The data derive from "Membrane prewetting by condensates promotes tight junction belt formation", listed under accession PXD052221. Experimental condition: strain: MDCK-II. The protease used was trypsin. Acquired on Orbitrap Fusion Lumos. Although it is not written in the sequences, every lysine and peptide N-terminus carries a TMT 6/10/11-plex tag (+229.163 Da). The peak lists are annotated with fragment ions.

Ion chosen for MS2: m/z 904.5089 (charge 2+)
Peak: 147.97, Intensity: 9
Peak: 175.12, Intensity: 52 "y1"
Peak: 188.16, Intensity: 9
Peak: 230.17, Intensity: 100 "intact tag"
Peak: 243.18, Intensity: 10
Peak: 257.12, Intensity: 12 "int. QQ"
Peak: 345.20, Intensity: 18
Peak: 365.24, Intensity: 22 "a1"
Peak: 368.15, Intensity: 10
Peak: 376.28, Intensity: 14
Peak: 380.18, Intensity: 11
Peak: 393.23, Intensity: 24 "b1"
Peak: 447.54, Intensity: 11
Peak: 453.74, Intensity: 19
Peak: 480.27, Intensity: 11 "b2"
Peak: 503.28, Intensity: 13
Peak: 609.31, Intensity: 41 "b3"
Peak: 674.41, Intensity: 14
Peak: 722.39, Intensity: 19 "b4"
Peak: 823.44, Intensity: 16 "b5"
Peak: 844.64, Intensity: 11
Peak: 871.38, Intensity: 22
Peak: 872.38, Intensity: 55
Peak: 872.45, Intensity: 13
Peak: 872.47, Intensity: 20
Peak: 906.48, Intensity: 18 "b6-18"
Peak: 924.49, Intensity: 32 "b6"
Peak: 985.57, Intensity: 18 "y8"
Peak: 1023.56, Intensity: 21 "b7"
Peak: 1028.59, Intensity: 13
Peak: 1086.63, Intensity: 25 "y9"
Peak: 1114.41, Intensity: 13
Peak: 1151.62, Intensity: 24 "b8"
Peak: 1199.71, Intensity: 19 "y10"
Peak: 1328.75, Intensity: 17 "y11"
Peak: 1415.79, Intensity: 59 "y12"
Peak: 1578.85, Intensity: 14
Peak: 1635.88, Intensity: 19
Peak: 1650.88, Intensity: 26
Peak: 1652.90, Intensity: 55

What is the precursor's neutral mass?
In daltons, 1807.003, from (m/z − 1.00728) × 2.

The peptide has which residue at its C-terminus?
Residue: arginine (R).

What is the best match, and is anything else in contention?
1) YSELTTVQQQLIR	99%